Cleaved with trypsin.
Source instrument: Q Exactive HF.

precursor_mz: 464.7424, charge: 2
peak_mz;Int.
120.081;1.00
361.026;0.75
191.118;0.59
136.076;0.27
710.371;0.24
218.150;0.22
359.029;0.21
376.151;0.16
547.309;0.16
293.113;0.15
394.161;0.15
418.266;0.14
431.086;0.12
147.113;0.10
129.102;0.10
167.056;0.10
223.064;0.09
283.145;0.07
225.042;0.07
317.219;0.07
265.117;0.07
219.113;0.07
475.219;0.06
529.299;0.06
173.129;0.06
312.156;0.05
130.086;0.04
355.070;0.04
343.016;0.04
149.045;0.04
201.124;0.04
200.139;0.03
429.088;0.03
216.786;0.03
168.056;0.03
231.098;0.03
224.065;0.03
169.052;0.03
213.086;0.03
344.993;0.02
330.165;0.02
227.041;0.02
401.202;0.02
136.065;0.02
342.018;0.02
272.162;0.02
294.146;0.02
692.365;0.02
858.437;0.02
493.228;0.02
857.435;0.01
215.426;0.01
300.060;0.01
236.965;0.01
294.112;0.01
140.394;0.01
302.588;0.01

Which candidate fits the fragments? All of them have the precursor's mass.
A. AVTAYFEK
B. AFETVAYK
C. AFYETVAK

C

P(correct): 99%
Assignments:
- 120.08: imm(F)
- 129.10: y1-H2O
- 130.09: y1-NH3
- 136.08: imm(Y)
- 147.11: y1
- 191.12: a2
- 200.14: y2-H2O
- 201.12: y2-NH3
- 213.09: internal ET-H2O
- 218.15: y2
- 219.11: b2
- 231.10: internal ET
- 265.12: internal YE-CO
- 272.16: internal TVA
- 293.11: internal YE
- 312.16: internal ETV-H2O
- 317.22: y3
- 330.17: internal ETV
- 376.15: internal YET-H2O
- 394.16: internal YET
- 401.20: internal ETVA
- 418.27: y4
- 493.23: internal YETV
- 529.30: y5-H2O
- 547.31: y5
- 692.37: y6-H2O
- 710.37: y6
- 857.44: y7